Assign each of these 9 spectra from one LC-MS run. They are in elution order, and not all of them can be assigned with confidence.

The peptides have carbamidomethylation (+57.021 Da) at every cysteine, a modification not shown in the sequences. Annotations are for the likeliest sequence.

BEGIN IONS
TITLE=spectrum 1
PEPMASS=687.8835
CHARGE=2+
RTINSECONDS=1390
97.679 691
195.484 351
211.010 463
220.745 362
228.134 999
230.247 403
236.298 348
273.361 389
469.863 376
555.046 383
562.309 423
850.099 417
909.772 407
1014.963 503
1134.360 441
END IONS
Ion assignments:
228.134 → b2
562.309 → y5
Candidate: LNLTNKEGTKEK
Conf.: about even
Next best: none

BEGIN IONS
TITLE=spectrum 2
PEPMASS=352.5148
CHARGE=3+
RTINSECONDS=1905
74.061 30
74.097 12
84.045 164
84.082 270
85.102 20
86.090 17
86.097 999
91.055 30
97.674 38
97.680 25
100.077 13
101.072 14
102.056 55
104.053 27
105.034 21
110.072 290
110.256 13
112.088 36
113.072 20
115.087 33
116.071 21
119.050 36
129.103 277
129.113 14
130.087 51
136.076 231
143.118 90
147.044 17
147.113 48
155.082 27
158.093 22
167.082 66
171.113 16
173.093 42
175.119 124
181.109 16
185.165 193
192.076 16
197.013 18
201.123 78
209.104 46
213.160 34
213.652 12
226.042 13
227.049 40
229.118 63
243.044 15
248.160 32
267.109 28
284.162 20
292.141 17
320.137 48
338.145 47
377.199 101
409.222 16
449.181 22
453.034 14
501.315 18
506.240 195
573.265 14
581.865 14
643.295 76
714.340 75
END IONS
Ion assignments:
84.045 → imm. E-H2O
86.097 → imm. L/I
102.056 → imm. E
104.053 → imm. M
110.072 → imm. H
112.088 → imm. R-NH3
129.113 → imm. R
158.093 → y1-NH3
175.119 → y1
181.109 → int(AH-CO)
185.165 → a2
201.123 → int(VE-CO)
209.104 → int(AH)
213.160 → b2
229.118 → int(VE)
267.109 → int(HE)
320.137 → int(EAH-H2O)
338.145 → int(EAH)
377.199 → y3
506.240 → y4
643.295 → y5
714.340 → y6
Candidate: LVEAHEAMR
Conf.: almost certain
Next best: none

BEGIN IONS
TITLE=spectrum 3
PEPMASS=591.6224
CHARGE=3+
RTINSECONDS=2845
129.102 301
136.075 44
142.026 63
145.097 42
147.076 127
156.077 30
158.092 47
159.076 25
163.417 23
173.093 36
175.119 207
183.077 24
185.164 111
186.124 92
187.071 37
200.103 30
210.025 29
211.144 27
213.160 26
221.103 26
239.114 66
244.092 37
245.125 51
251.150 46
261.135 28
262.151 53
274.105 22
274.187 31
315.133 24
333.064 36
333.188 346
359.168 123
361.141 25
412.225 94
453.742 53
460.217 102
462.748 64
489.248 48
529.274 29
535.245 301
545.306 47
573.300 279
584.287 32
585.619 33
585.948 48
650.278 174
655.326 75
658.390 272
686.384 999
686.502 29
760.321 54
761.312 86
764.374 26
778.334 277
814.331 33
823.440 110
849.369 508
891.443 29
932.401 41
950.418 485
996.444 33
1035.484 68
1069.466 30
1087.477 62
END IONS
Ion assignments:
145.097 → int(TA-CO)
158.092 → y1-NH3
159.076 → int(AS)
173.093 → int(TA)
175.119 → y1
187.071 → int(DA)
200.103 → int(AQ)
221.103 → int(HT-H2O)
239.114 → int(HT)
244.092 → int(QD)
245.125 → y2-NH3
251.150 → int(LH)
262.151 → y2
274.105 → int(SDA)
315.133 → int(AQD)
333.188 → y3
359.168 → b3
412.225 → b7^2
453.742 → b8-H2O^2
460.217 → b4
462.748 → b8^2
535.245 → y5
545.306 → a5
573.300 → b5
585.619 → precursor-H2O^3
585.948 → precursor-NH3^3
650.278 → y6
658.390 → a6
686.384 → b6
760.321 → y7-H2O
761.312 → y7-NH3
778.334 → y7
823.440 → b7
849.369 → y8
932.401 → y9-H2O
950.418 → y9
1069.466 → y10-H2O
1087.477 → y10
Candidate: RSDTLLHTAQDSDASR
Conf.: almost certain
Next best: none

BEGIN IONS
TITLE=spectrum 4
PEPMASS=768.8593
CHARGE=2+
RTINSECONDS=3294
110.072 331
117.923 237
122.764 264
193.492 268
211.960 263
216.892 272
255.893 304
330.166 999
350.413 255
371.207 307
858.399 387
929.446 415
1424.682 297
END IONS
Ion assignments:
110.072 → imm. H
330.166 → b3
371.207 → y3
858.399 → y7
929.446 → y8
Candidate: LTDMFADSERHSK
Conf.: highly likely
Next best: none

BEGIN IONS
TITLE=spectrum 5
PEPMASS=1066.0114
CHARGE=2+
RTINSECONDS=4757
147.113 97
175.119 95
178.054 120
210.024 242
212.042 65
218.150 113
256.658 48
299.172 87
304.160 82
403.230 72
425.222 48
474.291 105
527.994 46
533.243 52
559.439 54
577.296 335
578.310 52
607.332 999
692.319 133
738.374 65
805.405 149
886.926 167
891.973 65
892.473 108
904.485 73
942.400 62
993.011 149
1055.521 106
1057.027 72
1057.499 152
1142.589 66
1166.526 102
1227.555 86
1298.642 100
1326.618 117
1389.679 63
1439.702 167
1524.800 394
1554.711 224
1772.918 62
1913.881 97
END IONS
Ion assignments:
147.113 → y1
218.150 → y2
403.230 → y4
577.296 → y6
692.319 → y7
805.405 → y8
904.485 → y9
942.400 → b8
1057.499 → precursor-NH3^2
1227.555 → b11
1326.618 → b12
1389.679 → y14
1439.702 → b13
1554.711 → b14
1913.881 → b18
Candidate: NPCVRDEAGEVVLDSSGQAK
Conf.: highly likely
Next best: none

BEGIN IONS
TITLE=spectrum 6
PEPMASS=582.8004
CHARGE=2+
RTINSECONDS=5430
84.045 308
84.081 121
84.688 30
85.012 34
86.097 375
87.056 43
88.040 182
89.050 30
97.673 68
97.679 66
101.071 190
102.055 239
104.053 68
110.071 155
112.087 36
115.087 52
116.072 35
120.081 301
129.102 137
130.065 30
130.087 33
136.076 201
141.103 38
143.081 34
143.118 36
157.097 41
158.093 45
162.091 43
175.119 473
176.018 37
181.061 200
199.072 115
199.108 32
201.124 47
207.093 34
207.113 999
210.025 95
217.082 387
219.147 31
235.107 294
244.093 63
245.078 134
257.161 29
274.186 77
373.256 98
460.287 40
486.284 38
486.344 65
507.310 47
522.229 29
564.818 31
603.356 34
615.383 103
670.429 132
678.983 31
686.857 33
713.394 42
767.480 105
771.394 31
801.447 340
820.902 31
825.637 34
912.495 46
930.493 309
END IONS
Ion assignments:
84.045 → imm. E-H2O
86.097 → imm. L/I
102.055 → imm. E
112.087 → imm. R-NH3
120.081 → imm. F
158.093 → y1-NH3
175.119 → y1
207.113 → a2
235.107 → b2
257.161 → y2-NH3
274.186 → y2
373.256 → y3
486.344 → y4
615.383 → y5
801.447 → y7
930.493 → y8
Candidate: SFEGEELVVR
Conf.: almost certain
Next best: none

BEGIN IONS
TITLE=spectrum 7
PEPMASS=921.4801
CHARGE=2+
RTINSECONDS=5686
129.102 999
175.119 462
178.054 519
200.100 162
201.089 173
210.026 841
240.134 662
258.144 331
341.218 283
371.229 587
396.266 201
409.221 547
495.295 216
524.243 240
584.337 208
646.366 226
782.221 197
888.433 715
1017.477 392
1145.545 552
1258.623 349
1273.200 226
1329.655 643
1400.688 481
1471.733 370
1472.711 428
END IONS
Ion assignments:
175.119 → y1
240.134 → b2-H2O
258.144 → b2
371.229 → b3
409.221 → y3
495.295 → b5-H2O
524.243 → y4
584.337 → b6
888.433 → y7
1017.477 → y8
1145.545 → y9
1258.623 → y10
1329.655 → y11
1400.688 → y12
1471.733 → y13
Candidate: EKLAAAIQEHVQDAYR
Conf.: almost certain
Next best: none

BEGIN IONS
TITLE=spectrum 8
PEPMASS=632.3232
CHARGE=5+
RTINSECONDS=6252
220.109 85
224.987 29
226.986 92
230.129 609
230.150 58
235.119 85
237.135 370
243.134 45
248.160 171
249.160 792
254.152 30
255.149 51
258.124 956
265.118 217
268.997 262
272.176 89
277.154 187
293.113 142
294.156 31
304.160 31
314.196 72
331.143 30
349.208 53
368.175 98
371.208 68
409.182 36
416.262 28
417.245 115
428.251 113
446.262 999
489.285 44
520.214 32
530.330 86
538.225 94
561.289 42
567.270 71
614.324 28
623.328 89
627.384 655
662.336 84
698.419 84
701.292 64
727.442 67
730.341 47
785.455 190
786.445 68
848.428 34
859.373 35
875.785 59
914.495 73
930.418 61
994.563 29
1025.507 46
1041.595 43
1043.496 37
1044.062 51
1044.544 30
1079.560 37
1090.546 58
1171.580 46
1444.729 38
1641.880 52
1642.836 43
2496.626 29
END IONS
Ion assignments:
230.129 → a2
230.150 → y2-H2O
248.160 → y2
258.124 → b2
294.156 → int(GVH)
349.208 → y3
371.208 → b3
409.182 → int(DGVH)
428.251 → y4-H2O
446.262 → y4
561.289 → y5
662.336 → y6
1044.062 → y18^2
Candidate: AWLYEDGVHPHAEKNPRPLVWTDPTTK
Conf.: highly likely
Next best: none
Probable second peptide in the scan: VHMAQYEALKAKELESAPLIER, charge 4, m/z 632.34; its peaks: b2 237.135, y2 304.160, b3 368.175, y3 417.245, y4 530.330, b5 567.270, y5 627.384, y6 698.419, y7 785.455, b7 859.373, y8 914.495, b8 930.418, b9 1043.496

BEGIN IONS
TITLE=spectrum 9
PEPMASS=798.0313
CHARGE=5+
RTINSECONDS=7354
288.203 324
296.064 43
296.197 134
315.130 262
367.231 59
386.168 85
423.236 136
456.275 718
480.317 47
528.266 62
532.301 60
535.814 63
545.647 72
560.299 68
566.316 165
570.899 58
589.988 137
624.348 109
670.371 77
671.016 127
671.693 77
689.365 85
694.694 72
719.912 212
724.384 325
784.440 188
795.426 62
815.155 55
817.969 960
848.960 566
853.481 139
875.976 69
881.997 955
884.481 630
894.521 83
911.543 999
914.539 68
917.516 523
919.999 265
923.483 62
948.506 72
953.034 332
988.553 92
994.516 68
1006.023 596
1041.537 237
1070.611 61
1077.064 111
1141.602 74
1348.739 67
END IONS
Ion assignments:
288.203 → y2
296.197 → int(PVV)
315.130 → int(AAGD)
423.236 → b4
456.275 → y7^2
480.317 → int(PVVAL)
532.301 → a5
535.814 → b9^2
545.647 → y14^3
560.299 → b5
566.316 → b15^3
589.988 → b16^3
624.348 → int(PRLQE)
670.371 → y11^2
671.016 → b19^3
694.694 → b20^3
719.912 → b13^2
784.440 → b14^2
817.969 → y14^2
848.960 → b15^2
853.481 → y15^2
875.976 → b16-NH3^2
881.997 → y16^2
884.481 → b16^2
894.521 → y7-NH3
911.543 → y7
917.516 → y17^2
919.999 → b17^2
948.506 → b18^2
953.034 → y18^2
988.553 → y19^2
1006.023 → b19^2
1041.537 → b20^2
1070.611 → b9
1077.064 → b21^2
Candidate: TALHHQLLRPAVTEEAAGDAAAGAPVVALEDPRLQELR
Conf.: almost certain
Next best: none

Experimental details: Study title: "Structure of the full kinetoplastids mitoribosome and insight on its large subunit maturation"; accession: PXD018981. The study covers Leishmania tarentolae and Trypanosoma cruzi cruzi. The proteins had been digested by trypsin. Run on Q Exactive, fragmented with HCD.